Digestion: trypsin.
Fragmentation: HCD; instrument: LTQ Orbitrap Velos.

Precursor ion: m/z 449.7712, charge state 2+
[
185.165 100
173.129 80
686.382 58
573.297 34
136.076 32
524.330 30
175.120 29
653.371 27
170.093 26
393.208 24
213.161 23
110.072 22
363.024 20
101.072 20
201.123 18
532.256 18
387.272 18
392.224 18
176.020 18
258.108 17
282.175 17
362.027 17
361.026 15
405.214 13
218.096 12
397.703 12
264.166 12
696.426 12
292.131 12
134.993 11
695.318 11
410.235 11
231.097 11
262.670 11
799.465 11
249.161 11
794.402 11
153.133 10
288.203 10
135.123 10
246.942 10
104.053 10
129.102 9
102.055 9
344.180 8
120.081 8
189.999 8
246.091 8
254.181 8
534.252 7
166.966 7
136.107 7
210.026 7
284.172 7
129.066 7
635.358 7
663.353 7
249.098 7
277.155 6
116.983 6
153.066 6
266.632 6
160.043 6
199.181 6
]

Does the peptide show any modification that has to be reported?
Yes, this peptide carries a heavy SILAC label on K7.

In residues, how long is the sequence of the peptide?
It has 7 residues.

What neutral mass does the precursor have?
With 1.00728 as the proton mass, (m/z − 1.00728) × 2 = 897.528 Da.

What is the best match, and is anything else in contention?
VIIYQEK[+6.0201] (99%)

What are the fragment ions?
101.072 -> immonium Q; 102.055 -> immonium E; 135.123 -> y1-H2O; 136.076 -> immonium Y; 136.107 -> y1-NH3; 153.133 -> y1; 185.165 -> a2; 213.161 -> b2; 264.166 -> y2-H2O; 282.175 -> y2; 392.224 -> y3-H2O; 393.208 -> y3-NH3; 405.214 -> int(IYQ); 410.235 -> y3; 534.252 -> int(IYQE); 573.297 -> y4; 686.382 -> y5; 799.465 -> y6

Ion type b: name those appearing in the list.
b2.

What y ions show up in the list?
y1, y2, y3, y4, y5 and y6.